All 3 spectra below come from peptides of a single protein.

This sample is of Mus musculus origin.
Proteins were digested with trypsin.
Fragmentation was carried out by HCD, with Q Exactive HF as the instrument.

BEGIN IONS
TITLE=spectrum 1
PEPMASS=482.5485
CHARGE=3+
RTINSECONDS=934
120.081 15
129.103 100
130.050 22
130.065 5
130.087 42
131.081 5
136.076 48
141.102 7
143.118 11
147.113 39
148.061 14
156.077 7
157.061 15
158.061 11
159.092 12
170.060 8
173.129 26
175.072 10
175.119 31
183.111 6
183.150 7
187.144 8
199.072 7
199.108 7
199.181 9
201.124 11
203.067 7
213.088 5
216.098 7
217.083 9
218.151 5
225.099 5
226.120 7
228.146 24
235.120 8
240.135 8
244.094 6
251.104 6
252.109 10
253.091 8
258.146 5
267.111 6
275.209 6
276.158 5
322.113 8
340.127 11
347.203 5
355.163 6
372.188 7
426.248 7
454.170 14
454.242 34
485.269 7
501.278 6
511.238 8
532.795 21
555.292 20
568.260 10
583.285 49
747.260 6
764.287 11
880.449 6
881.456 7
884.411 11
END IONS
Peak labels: {"y1": 148.06, "y6": 764.29, "b2": 228.15, "b4": 454.24, "b5": 583.29, "b8": 884.41, "b9++": 511.24, "b10++": 568.26, "y1-H2O": 130.05, "y6-NH3": 747.26, "a4": 426.25, "a5": 555.29, "internal SDH-H2O": 322.11, "internal SDH": 340.13, "internal SDHN": 454.17, "imm(Y)": 136.08}
Best candidate: RAPEEVSDHNYE 0.99

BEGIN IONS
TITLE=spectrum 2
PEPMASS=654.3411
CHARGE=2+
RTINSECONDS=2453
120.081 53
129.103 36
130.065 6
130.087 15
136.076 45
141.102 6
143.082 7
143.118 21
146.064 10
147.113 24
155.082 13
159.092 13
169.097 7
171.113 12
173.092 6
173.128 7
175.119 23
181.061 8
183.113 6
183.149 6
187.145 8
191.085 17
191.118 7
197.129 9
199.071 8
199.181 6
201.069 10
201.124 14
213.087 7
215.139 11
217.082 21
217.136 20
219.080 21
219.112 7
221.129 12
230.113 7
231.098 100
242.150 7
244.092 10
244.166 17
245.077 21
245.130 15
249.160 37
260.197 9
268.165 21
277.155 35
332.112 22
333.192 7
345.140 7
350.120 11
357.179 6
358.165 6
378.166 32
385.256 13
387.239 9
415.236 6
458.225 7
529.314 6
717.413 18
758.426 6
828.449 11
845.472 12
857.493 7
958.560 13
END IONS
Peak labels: {"y1": 147.11, "y2": 260.20, "y6": 717.41, "y7": 845.47, "y8": 958.56, "b2": 219.08, "b3": 350.12, "y1-H2O": 129.10, "y1-NH3": 130.09, "y7-NH3": 828.45, "b2-H2O": 201.07, "b3-H2O": 332.11, "a2": 191.09}
Best candidate: MSMLQTQDIIK 0.99

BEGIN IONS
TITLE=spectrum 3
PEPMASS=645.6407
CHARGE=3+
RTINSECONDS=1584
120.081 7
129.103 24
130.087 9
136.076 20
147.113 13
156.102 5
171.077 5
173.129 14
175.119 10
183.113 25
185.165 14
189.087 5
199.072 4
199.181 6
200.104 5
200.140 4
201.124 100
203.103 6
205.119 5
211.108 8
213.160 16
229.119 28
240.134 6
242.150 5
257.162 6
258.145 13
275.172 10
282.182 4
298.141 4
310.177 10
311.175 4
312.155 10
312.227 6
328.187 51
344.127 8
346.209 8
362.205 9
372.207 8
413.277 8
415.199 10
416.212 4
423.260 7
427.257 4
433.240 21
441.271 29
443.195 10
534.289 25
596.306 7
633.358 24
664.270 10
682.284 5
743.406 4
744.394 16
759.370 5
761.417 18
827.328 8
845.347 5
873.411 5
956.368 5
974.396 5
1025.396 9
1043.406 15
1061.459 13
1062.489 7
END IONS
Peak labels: {"y1": 147.11, "y2": 275.17, "y3": 346.21, "y4": 433.24, "y5": 534.29, "y6": 633.36, "y7": 761.42, "b2": 229.12, "b6": 682.28, "b7": 845.35, "b8": 974.40, "y1-H2O": 129.10, "y1-NH3": 130.09, "y2-H2O": 257.16, "y2-NH3": 258.15, "y4-NH3": 416.21, "y7-H2O": 743.41, "y7-NH3": 744.39, "y7-H2O++": 372.21, "b2-H2O": 211.11, "b3-H2O": 298.14, "b6-H2O": 664.27, "b7-H2O": 827.33, "b8-H2O": 956.37, "b9-H2O": 1043.41, "a2": 201.12, "internal TS-H2O": 171.08, "internal TS": 189.09, "internal AQ": 200.10, "internal IQ": 242.15, "imm(Y)": 136.08}
Best candidate: EVSDHNYESIQVTSAQK 0.99

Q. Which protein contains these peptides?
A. Delta(3,5)-Delta(2,4)-dienoyl-CoA isomerase, mitochondrial (Ech1, O35459).

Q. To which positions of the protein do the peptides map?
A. RAPEEVSDHNYE (44-55), EVSDHNYESIQVTSAQK (48-64), MSMLQTQDIIK (298-308).

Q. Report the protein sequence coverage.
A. The sequence coverage is 32 of 327 residues, equal to 10%.